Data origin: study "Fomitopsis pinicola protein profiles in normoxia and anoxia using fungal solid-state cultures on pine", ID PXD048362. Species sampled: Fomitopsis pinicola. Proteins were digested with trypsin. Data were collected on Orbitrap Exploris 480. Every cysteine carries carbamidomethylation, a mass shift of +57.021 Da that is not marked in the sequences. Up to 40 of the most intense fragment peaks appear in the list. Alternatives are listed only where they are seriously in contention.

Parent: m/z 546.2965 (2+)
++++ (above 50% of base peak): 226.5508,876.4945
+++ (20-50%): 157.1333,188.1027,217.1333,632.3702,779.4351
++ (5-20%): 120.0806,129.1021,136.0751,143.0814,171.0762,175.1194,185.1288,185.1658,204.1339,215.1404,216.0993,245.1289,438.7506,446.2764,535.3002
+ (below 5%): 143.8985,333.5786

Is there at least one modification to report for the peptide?
No, none to report.

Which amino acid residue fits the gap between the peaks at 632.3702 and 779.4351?
The difference is 147.0649, which corresponds to phenylalanine (F), residue mass 147.0684.

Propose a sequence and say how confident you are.
NTPFSVTLGR
ID confidence: 99%

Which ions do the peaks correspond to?
876.4945 -> y8; 632.3702 -> y6; 188.1027 -> a2; 779.4351 -> y7; 217.1333 -> int PF-CO; 438.7506 -> y8++; 175.1194 -> y1; 120.0806 -> immonium F; 245.1289 -> int PF; 446.2764 -> y4; 216.0993 -> b2; 215.1404 -> int TL

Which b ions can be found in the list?
b2.